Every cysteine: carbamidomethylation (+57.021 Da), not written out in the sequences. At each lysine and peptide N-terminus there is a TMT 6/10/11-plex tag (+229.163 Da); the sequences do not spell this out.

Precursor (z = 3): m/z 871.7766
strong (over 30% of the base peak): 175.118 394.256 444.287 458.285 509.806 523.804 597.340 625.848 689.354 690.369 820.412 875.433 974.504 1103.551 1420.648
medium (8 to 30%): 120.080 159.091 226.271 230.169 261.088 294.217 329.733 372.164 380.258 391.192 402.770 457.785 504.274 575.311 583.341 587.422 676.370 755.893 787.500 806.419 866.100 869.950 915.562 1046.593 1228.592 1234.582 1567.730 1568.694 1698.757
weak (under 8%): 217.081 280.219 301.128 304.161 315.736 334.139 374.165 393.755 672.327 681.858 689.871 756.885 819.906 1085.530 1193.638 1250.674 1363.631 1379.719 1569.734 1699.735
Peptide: KAEQMFGEMEVWNAISER [99%]
Modifications: only the fixed ones
Chemical formula: C109[13C]8H183N27[15N]2O34S2
Calculated mass: 2612.3133 Da
Matched intensity: 77%
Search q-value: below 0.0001
Annotation: 690.369 is b8^2, 458.285 is b4^2, 523.804 is b5^2, 875.433 is y7, 394.256 is b3^2, 820.412 is b10^2, 1420.648 is y12, 175.118 is y1, 625.848 is b7^2, 974.504 is y8, 597.340 is b6^2, 689.354 is y6, 1103.551 is y9, 230.169 is tag ion, 755.893 is b9^2, 159.091 is imm. W, 1234.582 is y10, 869.950 is b11^2, 1567.730 is y13, 575.311 is y5, 120.080 is imm. F, 915.562 is b4, 391.192 is y3, 372.164 is internal-WNA, 787.500 is b3, 866.100 is prec-17^3, 504.274 is y4, 1046.593 is b5, 329.733 is b2^2, 587.422 is b1, 294.217 is b1^2, 1698.757 is y14, 261.088 is internal-EM, 672.327 is y6-17, 1379.719 is b8, 374.165 is y3-17, 301.128 is internal-WN, 1085.530 is y9-18, 1363.631 is y11, 681.858 is b8-17^2, 217.081 is internal-SE, 334.139 is internal-FGE, 304.161 is y2, 1250.674 is b7

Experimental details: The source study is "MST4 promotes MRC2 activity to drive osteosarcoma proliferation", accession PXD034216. Sample organism: Homo sapiens. Experimental condition: strain: SaOS-2; material: osteosarcoma cells; tmt mix: MST4 overexpression and empty vector control, three replicates each. Enzymatic digestion was performed using trypsin. Instrument used: Orbitrap Fusion. Fragmentation used: HCD.